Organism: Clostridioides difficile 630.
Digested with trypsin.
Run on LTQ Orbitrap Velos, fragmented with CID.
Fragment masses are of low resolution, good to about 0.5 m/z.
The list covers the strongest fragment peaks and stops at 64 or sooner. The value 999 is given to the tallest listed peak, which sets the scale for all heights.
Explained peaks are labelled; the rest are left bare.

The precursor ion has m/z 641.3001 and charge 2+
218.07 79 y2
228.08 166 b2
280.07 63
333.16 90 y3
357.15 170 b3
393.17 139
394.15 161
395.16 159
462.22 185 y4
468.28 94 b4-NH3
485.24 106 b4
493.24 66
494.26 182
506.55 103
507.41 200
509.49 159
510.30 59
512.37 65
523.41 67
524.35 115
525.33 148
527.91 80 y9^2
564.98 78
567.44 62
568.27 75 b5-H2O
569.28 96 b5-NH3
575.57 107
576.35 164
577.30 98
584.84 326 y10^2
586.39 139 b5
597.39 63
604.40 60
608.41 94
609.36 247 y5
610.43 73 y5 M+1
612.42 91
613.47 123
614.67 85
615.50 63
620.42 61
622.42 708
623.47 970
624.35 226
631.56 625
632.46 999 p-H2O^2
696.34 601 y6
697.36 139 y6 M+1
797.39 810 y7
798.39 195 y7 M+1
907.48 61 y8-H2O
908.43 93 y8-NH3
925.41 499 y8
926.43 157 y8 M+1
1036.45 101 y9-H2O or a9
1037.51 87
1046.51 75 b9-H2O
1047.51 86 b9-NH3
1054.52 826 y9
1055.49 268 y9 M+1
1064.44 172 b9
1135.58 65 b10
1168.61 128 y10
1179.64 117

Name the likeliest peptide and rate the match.
INEQTSFEDAK (0.99)

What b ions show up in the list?
b2, b3, b4, b5, b9 and b10.

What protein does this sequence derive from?
Peptidylprolyl isomerase PrsA-like (prsA1, Q180Z8), residues 284 to 294.